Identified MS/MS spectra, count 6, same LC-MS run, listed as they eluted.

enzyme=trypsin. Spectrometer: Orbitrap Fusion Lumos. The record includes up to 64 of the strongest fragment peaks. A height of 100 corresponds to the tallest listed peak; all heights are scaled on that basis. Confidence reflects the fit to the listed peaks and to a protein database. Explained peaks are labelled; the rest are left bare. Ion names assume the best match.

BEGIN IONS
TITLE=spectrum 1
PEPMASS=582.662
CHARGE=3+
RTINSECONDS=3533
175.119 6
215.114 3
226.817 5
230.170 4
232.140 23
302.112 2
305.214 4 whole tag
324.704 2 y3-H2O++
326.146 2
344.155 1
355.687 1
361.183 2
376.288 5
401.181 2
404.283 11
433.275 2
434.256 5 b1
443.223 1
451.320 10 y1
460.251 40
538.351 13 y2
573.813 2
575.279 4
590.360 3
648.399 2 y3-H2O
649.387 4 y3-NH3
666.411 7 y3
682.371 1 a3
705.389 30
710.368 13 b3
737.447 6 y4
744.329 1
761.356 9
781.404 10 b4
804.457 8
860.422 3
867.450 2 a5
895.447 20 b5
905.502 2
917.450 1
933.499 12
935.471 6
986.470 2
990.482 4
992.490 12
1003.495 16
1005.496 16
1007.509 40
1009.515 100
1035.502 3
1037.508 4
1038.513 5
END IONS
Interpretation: [TMTpro]-EFEANIAQSK[TMTpro] picked at isotope +1, probability 90% or [TMTpro]-EFEANLAQSK[TMTpro] picked at isotope +1, probability 5%
Mods: a TMTpro tag on the N-terminus and a TMTpro tag on K10 | Bond coverage: 8 of 9 | From protein: Predicted Zn-dependent protease (Bd0699, Q6MPY9) | Organism: Bdellovibrio bacteriovorus

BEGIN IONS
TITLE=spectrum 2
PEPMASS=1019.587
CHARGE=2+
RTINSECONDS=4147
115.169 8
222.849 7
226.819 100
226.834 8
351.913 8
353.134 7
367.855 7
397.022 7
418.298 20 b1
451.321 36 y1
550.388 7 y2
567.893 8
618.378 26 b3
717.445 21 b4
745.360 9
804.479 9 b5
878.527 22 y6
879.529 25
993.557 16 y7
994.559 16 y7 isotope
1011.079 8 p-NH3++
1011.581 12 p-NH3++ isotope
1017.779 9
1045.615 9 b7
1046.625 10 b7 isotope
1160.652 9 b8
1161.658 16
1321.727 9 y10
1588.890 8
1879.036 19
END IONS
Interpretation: [TMTpro]-LAEVSLQN[Deamidated]GAEAVK[TMTpro], probability 99%
Mods: a TMTpro tag on the N-terminus, deamidation on N8 and a TMTpro tag on K14 | Bond coverage: 8 of 13 | From protein: Galactokinase (lmbP, Q6MP39) | Organism: Bdellovibrio bacteriovorus

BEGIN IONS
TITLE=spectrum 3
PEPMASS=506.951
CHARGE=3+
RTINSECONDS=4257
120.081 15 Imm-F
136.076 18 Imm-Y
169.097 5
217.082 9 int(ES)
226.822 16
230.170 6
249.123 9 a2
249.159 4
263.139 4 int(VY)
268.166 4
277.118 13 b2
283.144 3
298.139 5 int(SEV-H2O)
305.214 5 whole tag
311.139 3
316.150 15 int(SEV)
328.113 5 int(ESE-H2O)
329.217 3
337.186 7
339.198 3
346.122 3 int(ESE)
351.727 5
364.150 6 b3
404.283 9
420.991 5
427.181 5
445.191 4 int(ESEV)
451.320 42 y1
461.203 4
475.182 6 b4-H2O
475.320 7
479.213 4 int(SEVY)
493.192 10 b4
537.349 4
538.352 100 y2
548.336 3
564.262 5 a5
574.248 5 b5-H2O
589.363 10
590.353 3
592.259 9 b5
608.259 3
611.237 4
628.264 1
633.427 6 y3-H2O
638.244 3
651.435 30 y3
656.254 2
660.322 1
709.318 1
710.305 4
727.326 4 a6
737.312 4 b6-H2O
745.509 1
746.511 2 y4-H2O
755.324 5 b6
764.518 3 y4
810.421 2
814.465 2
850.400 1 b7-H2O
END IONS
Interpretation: FESEVYILSK[TMTpro], probability 99%
Mods: a TMTpro tag on K10 | Bond coverage: 8 of 9

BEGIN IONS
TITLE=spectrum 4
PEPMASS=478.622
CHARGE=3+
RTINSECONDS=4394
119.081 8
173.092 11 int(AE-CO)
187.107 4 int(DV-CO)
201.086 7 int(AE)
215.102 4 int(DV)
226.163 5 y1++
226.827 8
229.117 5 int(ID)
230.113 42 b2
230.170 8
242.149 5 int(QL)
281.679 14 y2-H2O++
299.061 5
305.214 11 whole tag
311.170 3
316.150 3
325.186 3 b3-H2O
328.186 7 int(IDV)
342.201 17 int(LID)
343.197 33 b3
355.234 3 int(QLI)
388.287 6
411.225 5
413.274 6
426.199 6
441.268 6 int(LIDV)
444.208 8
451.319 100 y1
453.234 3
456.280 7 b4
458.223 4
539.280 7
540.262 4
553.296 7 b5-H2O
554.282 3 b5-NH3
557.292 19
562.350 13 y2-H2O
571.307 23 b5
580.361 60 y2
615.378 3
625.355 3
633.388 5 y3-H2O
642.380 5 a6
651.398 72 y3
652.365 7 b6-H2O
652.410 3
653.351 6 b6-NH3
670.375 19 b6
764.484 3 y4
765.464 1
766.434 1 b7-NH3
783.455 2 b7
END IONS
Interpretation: TQLIDVIAEK[TMTpro], probability 99%
Mods: a TMTpro tag on K10 | Bond coverage: 8 of 9

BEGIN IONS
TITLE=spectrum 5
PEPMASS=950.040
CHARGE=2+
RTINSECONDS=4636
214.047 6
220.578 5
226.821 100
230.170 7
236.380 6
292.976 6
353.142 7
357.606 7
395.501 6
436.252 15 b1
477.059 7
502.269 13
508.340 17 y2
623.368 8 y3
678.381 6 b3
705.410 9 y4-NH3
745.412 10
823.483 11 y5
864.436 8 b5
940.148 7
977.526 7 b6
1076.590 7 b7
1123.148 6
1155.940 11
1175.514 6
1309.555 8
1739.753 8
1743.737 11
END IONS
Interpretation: [TMTpro]-MIEEGLVTVN[Deamidated]GK[TMTpro], probability 90%
Mods: a TMTpro tag on the N-terminus, deamidation on N10 and a TMTpro tag on K12 | Bond coverage: 7 of 11 | From protein: Putative pseudouridylate synthase (Bd3264, Q6MIA3) | Organism: Bdellovibrio bacteriovorus

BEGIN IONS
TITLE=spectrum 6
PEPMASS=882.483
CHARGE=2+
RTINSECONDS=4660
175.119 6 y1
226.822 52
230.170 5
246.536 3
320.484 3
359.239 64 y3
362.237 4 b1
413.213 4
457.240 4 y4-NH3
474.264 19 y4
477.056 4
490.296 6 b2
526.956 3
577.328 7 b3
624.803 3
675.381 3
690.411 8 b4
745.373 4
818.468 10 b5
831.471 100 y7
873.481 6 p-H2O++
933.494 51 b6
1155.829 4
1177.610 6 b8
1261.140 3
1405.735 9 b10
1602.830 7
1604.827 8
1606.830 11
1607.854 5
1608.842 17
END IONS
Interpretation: [TMTpro]-GQSLQDPFLN[Deamidated]ALR, probability 99%
Mods: a TMTpro tag on the N-terminus and deamidation on N10 | Bond coverage: 10 of 12